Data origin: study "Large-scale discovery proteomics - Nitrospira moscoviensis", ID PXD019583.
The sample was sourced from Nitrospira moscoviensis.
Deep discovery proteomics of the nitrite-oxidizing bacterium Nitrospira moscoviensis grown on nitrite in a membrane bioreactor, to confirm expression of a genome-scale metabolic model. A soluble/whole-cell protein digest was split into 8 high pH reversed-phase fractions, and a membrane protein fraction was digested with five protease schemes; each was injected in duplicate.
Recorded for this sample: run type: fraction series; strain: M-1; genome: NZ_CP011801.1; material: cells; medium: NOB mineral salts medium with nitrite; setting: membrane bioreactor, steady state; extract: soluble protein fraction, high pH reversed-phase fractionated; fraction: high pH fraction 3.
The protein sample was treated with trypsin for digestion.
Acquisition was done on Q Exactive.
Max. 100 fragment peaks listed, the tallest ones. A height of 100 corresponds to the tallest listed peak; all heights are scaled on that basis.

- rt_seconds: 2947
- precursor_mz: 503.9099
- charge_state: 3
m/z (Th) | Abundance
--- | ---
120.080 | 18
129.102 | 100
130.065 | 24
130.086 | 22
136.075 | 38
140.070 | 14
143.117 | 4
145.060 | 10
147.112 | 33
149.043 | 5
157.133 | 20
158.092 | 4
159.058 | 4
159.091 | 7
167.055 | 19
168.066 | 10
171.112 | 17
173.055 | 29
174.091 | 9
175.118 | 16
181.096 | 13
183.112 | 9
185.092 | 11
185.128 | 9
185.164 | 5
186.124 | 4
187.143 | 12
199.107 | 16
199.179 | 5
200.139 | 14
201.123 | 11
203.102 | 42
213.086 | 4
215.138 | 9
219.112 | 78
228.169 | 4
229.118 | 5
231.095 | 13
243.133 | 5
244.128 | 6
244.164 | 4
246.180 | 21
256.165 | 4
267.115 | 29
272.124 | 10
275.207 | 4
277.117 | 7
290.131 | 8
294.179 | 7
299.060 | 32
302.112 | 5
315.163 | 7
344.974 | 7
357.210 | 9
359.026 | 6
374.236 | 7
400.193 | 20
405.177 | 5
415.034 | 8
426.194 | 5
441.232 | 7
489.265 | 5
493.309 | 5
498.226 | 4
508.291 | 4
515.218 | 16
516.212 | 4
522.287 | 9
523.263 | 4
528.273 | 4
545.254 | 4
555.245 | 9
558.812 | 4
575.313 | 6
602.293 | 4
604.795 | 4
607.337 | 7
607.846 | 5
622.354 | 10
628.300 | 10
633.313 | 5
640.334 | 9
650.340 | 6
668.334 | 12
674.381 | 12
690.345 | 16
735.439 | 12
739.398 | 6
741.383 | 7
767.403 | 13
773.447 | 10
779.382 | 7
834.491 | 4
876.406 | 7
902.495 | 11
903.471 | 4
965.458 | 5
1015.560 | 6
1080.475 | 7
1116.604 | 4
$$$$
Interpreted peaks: 147.112 (y1 +K); 246.180 (y2 +V); 522.287 (y4 +FE); 650.340 (y5 +Q); 779.382 (y6 +E); 965.458 (y7 +W); 1080.475 (y8 +D); 604.795 (y9(2+) +K); 231.095 (b2 +TE); 545.254 (b5 +AKD); 129.102 (y1-H2O); 130.086 (y1-NH3); 228.169 (y2-H2O); 357.210 (y3-H2O); 633.313 (y5-NH3); 213.086 (b2-H2O); 203.102 (a2); 498.226 (prec-NH3(3+)); 120.080 (imm(F)); 159.091 (imm(W))
Candidate peptides:
- TEAKDWEQFEVK, probability 0.99
PTMs: none
Formula: C68H100N16O23
Calculated monoisotopic mass: 1508.7147 Da
Precursor mass error: -4.5 ppm
Explained intensity: 28%
Bonds covered: 9 of 11
Observed mass: 1508.708 Da
Probable second peptide in the scan: YMPTIEVGKDGGLK, charge 3, m/z 503.26; its peaks: 374.236 (y4); 489.265 (y5); 674.381 (y7); 773.447 (y8)